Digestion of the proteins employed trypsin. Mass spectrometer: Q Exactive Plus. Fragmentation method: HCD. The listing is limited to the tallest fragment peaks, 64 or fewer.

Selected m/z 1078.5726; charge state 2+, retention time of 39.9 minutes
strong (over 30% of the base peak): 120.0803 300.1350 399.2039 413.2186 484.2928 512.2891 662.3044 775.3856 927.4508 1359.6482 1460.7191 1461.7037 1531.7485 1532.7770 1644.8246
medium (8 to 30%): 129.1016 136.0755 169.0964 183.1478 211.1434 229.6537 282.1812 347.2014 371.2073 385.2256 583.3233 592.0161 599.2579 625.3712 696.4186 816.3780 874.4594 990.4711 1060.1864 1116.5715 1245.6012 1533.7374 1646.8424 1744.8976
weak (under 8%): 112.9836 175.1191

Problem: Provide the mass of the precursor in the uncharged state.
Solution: 2155.131 Da, where the mass equals 2 times (m/z − 1.00728).

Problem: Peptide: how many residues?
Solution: 20 amino acid residues.

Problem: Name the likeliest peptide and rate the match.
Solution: IPAMVIATNEELVIAEDTAR, very strong

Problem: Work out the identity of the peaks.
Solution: 175.1191: y_1, 347.2014: y_3, 662.3044: y_6, 775.3856: y_7, 874.4594: y_8, 1116.5715: y_10, 1245.6012: y_11, 1359.6482: y_12, 1460.7191: y_13, 1531.7485: y_14, 1644.8246: y_15, 211.1434: b_2, 282.1812: b_3, 413.2186: b_4, 512.2891: b_5, 625.3712: b_6, 696.4186: b_7, 183.1478: a_2, 385.2256: a_4, 484.2928: a_5, 169.0964: internal PA, 300.1350: internal PAM, 399.2039: internal PAMV, 583.3233: internal PAMVIA

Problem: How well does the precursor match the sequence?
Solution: m/z (calc) = 1078.5670; error = +5.2 ppm.

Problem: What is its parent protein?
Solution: Acetate kinase 1 (ackA1, Q9KT07), residues 375 to 394.